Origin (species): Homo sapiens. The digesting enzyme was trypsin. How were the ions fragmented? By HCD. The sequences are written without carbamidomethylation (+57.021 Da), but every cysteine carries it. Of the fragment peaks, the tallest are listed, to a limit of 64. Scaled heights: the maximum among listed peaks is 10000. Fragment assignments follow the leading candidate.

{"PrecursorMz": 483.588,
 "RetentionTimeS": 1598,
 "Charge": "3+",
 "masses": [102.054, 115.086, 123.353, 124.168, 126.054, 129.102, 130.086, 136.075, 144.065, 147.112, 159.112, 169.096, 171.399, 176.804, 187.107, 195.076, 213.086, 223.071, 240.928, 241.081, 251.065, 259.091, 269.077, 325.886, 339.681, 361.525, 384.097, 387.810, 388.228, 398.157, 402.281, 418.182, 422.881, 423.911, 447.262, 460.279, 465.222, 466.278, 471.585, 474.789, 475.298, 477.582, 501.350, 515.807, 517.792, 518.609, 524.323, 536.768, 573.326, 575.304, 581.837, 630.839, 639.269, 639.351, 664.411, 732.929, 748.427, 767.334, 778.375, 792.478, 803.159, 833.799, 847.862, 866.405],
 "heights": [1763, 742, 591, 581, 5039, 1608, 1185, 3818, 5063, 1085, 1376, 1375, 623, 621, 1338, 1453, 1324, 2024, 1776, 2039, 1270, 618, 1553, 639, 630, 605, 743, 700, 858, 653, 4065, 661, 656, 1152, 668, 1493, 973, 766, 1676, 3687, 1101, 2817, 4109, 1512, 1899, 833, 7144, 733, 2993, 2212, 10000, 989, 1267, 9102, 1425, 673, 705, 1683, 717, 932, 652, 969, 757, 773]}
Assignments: 581.84 [y9(2+)] | 639.35 [y10(2+)] | 524.32 [y8(2+)] | 144.07 [a1] | 501.35 [y4] | 402.28 [y3] | 136.08 [imm Y] | 474.79 [y7(2+)] | 573.33 [y9-NH3(2+)] | 477.58 [p-H2O(3+)] | 102.05 [imm E] | 767.33 [b6-H2O] | 129.10 [y1-H2O] | 269.08 [b2-H2O] | 515.81 [y8-NH3(2+)] | 664.41 [y5] | 639.27 [b5-H2O] | 130.09 [y1-NH3] | 147.11 [y1] | 630.84 [y10-NH3(2+)] | 792.48 [y6] | 388.23 [y6-NH3(2+)] | 466.28 [y7-NH3(2+)] | 384.10 [b3-H2O] | 259.09 [a2]
Proposed peptides:
#1 (ac)-EDDVRQYVVRK | 0.99
Modified residues: acetylation on the N-terminus
Chemical formula: C62H101N19O21
Monoisotopic mass: 1447.7419 Da
Share of listed intensity explained: 61%
Bonds covered: 9 of 10
Species: Homo sapiens
Stretches of unproven order: V9-R10